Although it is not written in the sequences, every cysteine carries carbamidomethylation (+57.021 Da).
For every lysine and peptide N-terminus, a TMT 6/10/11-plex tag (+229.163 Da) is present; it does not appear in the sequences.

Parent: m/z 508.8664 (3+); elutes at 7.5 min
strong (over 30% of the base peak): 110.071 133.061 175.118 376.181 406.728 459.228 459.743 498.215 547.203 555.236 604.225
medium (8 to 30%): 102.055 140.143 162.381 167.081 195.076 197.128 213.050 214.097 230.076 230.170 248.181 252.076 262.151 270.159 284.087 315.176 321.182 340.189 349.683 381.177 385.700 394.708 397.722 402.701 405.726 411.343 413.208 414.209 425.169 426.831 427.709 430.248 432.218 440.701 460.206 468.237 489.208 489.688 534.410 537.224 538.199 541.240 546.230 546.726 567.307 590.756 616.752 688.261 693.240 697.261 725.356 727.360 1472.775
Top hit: AEHS[+79.9663]DEDNANN
Probability: 99%
Formula: C53[13C]4H87N17[15N]O29P | Precursor mass error: +3.0 ppm | Share of listed intensity explained: 41% | Backbone bonds with an ion: 6 of 10 | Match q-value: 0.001 | Source protein: START domain-containing protein 10 (stard10, Q6P0C0) | Protein positions: 264-274 | Organism: Danio rerio | Neutral mass: 1523.577 Da | Order not shown by the fragments: A1-E2, S4-D5, D7-N8, A9-N10
Assignments:
| m/z | ion |
|---|---|
| 133.061 | y1 |
| 547.203 | y5 |
| 430.248 | b2 |
| 567.307 | b3 |
| 425.169 | b5++ |
| 489.688 | b6++ |
| 604.225 | b8++ |
| 230.076 | y2-NH3 |
| 376.181 | b5-H3PO4++ |
| 440.701 | b6-H3PO4++ |
| 498.215 | b7-H3PO4++ |
| 538.199 | b7-H2O++ |
| 555.236 | b8-H3PO4++ |
| 590.756 | b9-H3PO4++ |
| 102.055 | Imm-E |
| 110.071 | Imm-H |
| 230.170 | tag ion |

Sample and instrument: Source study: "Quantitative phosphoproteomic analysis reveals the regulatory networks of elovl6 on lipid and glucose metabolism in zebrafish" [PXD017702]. The sample was obtained from Danio rerio. Recorded for this sample: material: liver; extract: IMAC phosphopeptide enrichment; tmt mix: wild type and elovl6 knockout livers. Protein cleavage by trypsin. Instrument: Q Exactive Plus (fragmentation by HCD).